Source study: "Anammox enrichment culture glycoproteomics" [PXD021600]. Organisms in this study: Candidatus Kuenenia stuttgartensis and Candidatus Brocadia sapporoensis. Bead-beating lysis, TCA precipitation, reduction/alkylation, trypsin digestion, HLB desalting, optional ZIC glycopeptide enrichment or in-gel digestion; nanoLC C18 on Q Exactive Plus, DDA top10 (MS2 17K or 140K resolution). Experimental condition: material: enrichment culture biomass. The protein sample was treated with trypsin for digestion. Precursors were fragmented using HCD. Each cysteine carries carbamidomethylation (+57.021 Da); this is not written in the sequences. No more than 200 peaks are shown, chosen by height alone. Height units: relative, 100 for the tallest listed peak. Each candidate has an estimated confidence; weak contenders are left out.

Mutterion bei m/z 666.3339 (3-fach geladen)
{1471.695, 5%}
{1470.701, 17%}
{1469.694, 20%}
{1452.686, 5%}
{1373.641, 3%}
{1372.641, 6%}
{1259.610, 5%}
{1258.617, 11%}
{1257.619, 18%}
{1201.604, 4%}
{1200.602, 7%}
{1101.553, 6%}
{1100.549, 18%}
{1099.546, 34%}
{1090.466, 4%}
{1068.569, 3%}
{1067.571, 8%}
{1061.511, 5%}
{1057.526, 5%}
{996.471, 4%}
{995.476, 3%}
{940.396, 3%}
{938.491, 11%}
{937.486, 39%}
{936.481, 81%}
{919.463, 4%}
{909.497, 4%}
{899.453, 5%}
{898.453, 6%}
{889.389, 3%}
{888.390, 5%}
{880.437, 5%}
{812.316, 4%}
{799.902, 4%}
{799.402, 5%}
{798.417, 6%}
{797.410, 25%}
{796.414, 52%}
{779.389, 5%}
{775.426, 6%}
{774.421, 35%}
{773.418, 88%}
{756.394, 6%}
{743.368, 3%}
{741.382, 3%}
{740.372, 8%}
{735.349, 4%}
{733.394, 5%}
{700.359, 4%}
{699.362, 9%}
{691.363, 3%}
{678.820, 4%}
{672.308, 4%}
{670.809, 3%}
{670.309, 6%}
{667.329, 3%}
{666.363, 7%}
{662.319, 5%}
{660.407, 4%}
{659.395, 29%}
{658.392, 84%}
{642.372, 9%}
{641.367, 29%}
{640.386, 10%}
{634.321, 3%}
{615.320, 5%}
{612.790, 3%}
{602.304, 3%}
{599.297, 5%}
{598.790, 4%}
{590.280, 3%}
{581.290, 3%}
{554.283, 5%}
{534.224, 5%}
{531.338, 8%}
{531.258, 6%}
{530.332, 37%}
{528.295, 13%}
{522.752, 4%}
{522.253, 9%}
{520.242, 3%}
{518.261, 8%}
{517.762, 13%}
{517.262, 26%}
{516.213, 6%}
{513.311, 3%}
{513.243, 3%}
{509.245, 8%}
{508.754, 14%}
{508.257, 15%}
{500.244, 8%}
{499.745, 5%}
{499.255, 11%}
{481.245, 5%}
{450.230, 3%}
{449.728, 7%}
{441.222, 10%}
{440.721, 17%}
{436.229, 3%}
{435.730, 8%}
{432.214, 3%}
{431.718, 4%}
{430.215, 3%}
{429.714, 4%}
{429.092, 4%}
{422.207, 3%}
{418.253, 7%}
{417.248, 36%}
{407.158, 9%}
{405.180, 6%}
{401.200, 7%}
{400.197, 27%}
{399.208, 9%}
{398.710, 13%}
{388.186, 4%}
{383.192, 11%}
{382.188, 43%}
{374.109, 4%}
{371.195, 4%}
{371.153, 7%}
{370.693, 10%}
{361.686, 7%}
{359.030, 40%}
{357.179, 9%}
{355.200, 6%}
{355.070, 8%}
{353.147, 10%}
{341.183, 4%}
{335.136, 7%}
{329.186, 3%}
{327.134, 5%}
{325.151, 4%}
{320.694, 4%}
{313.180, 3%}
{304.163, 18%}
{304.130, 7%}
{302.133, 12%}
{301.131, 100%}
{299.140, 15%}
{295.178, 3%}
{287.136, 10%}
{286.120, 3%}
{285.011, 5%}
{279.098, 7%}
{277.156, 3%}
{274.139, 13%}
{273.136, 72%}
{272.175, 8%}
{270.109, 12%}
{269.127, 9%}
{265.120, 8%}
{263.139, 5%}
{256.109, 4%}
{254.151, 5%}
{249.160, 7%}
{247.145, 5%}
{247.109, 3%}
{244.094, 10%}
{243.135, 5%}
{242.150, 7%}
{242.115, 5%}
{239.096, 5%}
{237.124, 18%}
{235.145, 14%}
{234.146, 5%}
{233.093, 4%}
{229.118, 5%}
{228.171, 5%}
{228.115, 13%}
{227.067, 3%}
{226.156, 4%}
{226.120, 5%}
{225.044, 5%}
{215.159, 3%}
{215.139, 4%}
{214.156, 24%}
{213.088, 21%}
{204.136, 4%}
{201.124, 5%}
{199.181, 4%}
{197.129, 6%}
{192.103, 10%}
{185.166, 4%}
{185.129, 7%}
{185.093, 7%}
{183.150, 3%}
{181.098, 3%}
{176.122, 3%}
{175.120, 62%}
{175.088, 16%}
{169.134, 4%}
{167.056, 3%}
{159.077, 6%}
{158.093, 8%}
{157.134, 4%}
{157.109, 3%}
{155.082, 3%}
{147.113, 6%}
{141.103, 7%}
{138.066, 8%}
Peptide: HYVKPDGTYYDQLLER, probability 0.99
Molecular formula: C91H133N23O28 | Error: +5.4 ppm | Explained intensity: 68% | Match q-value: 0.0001 | Organism: Kuenenia stuttgartiensis | Order not shown by the fragments: H1-Y2
Interpreted peaks:
301.13,b2
773.42,y6
658.39,y5
936.48,y7
273.14,a2
175.12,y1
382.19,b3-H2O
937.49,y7 iso1
530.33,y4
417.25,y3
774.42,y6 iso1
1099.55,y8
641.37,y5-NH3
659.40,y5 iso1
400.20,b3
214.16,internal QL-CO
213.09,internal PD
1469.69,y12
304.16,y2
1257.62,y10
237.12,internal TY-CO
1100.55,y8 iso1
1470.70,y12 iso1
440.72,b8-H2O²⁺
299.14,internal YY-CO
235.15,internal YV-CO
528.30,b4
274.14,a2 iso1
302.13,b2 iso1
270.11,internal PDG
938.49,y7 iso2
383.19,b3-H2O iso1
1258.62,y10 iso1
287.14,y2-NH3
640.39,y5-H2O
370.69,b6²⁺
244.09,internal DQ
441.22,b8-H2O²⁺ iso1
357.18,internal DQL
522.25,b9-H2O²⁺
407.16,internal YDQ
642.37,y5-NH3 iso1
158.09,y1-NH3
531.34,y4 iso1
740.37,b6
265.12,internal TY
361.69,b6-H2O²⁺
449.73,b8²⁺
242.15,internal QL
418.25,y3 iso1
1200.60,y9
185.09,internal PD-CO
279.10,internal YD
401.20,b3 iso1
159.08,internal GT
756.39,y6-NH3
670.31,b11²⁺
1372.64,y11
775.43,y6 iso2
898.45,b8
1101.55,y8 iso2
531.26,b9²⁺
880.44,b8-H2O
899.45,b8 iso1
243.14,internal LE
1471.70,y12 iso2
327.13,internal YY
228.17,internal VK
1061.51,b9
799.40,y13²⁺
1259.61,y10 iso2
779.39,b7-H2O
1452.69,y12-NH3
263.14,internal YV
534.22,internal PDGTY
919.46,y7-NH3
371.20,b6²⁺ iso1
1201.60,y9 iso1
735.35,y12²⁺
215.14,internal LE-CO
320.69,y5-H2O²⁺
799.90,y13²⁺ iso1
341.18,internal KPD
226.16,internal KP
522.75,b9-H2O²⁺ iso1
612.79,b10²⁺
176.12,y1 iso1
450.23,b8²⁺ iso1
157.11,y1-H2O
520.24,internal YDQL
670.81,b11²⁺ iso1
247.11,internal TY-H2O
741.38,b6 iso1
513.31,y4-NH3
215.16,internal QL-CO iso1
313.18,b5²⁺
1373.64,y11 iso1